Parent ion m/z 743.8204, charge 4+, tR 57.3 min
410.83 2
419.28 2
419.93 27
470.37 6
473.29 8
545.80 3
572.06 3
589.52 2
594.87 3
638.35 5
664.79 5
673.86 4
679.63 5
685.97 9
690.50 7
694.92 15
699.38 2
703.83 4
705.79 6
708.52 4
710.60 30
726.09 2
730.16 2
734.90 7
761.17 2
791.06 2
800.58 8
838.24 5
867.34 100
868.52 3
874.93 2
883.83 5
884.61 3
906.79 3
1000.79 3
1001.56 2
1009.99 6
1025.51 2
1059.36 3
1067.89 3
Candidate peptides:
1. (tmt)-YT(ph)PTS(ph)PSYSPSSPEYTPTS(ph)PK(tmt) (doubtful)
2. (tmt)-YT(ph)PTSPSYS(ph)PSSPEYTPTS(ph)PK(tmt) (doubtful)
3. (tmt)-YT(ph)PTSPS(ph)YSPSSPEYTPTS(ph)PK(tmt) (doubtful)
4. (tmt)-YT(ph)PTSPSYSPSS(ph)PEYTPTS(ph)PK(tmt) (doubtful)
Positional isomers that this scan does not fully resolve.
Marked peaks for the first candidate: 473.29: y2 +PK(tmt), 419.93: y5(2+) +PTS(ph), 708.52: y10(2+), 800.58: y12(2+) +PS, 1025.51: b7-98

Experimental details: Sample species: Homo sapiens. Sample conditions: strain: HEK293T; material: cells; extract: phosphopeptide enrichment (Fe-NTA); fraction: 4. The proteins underwent trypsin digestion. Instrument: Orbitrap Fusion Lumos (fragmentation by CID). Fragment m/z values are accurate only to about 0.5.